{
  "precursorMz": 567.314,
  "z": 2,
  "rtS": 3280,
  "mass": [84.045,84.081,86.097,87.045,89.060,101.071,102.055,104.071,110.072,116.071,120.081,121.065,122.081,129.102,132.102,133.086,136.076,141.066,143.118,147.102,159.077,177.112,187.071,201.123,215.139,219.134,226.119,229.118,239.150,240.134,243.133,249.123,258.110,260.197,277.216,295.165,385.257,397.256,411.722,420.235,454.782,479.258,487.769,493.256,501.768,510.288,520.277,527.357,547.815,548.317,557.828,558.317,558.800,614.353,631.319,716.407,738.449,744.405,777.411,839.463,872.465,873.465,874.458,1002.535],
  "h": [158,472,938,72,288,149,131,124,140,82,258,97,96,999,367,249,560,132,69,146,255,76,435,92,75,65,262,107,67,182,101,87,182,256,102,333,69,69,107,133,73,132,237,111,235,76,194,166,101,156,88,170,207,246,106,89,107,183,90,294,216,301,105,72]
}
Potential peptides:
1) KDKELPQYL | highly likely, 90%
Formula: C52H84N12O16 | Monoisotopic mass: 1132.6128 Da | Matched intensity: 43% | Source protein: MHC class II transactivator (CIITA, P33076) | Position in protein: 729-737
Peak annotations:
| m/z | ion |
|---|---|
| 84.045 | imm E-H2O |
| 84.081 | imm K-NH3 |
| 86.097 | imm L/I |
| 101.071 | imm Q |
| 102.055 | imm E |
| 132.102 | y1 |
| 136.076 | imm Y |
| 226.119 | b2-H2O |
| 295.165 | y2 |
| 411.722 | b7-NH3^2 |
| 420.235 | b7^2 |
| 493.256 | b8-NH3^2 |
| 501.768 | b8^2 |
| 520.277 | y4 |
| 558.800 | precursor-NH3^2 |
| 614.353 | b5 |
| 839.463 | b7 |
| 873.465 | y7-NH3 |
| 1002.535 | b8 |

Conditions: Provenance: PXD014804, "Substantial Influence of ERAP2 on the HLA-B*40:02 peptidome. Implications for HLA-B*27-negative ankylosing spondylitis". The origin of the sample is Homo sapiens. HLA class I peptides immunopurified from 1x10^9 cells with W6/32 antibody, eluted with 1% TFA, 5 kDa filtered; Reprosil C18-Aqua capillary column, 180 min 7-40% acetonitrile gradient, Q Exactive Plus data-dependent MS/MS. The peptides went into the measurement without being digested by a protease. MS2 fragmentation method: HCD.